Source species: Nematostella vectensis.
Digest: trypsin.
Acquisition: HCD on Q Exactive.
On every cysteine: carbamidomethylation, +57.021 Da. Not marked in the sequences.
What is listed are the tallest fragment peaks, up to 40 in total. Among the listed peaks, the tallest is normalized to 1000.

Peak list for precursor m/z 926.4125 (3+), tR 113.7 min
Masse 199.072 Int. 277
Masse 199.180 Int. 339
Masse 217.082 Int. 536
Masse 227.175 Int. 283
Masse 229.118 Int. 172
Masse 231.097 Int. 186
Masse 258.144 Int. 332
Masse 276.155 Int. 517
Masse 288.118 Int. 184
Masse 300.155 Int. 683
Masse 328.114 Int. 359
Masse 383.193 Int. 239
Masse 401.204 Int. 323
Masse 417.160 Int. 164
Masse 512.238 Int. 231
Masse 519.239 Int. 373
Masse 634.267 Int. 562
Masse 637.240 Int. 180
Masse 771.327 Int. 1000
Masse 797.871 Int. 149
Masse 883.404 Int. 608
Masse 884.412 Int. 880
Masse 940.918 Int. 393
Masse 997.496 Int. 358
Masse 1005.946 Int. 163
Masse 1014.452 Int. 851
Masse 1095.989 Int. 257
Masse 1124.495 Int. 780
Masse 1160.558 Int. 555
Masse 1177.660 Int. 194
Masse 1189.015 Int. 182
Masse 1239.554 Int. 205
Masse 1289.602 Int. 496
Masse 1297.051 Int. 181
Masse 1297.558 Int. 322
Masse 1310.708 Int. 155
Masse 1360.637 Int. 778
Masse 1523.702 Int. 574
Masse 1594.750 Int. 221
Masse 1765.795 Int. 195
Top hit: AIDTEGYFDGNAYAEYLLHDQDEK
Reliability: 0.99
Elemental formula: C123H173N29O45
Calculated mass: 2776.2140 Da
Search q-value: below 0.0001
Organism: Nematostella vectensis
Peak annotations:
* 199.07 = int. DT-18
* 199.18 = int. LL-28
* 217.08 = int. DT
* 227.18 = int. LL
* 229.12 = int. ID
* 231.10 = int. TE
* 258.14 = y2-18
* 276.16 = y2
* 288.12 = int. TEG
* 300.16 = b3
* 383.19 = b4-18
* 401.20 = b4
* 512.24 = b5-18
* 519.24 = y4
* 634.27 = y5
* 771.33 = y6
* 797.87 = y13^2
* 883.40 = y15^2
* 884.41 = y7
* 940.92 = y16^2
* 997.50 = y8
* 1005.95 = y17-17^2
* 1014.45 = y17^2
* 1095.99 = y18^2
* 1124.50 = y19^2
* 1160.56 = y9
* 1189.02 = y20^2
* 1289.60 = y10
* 1297.05 = y22^2
* 1297.56 = y22^2+i
* 1360.64 = y11
* 1523.70 = y12
* 1594.75 = y13
* 1765.80 = y15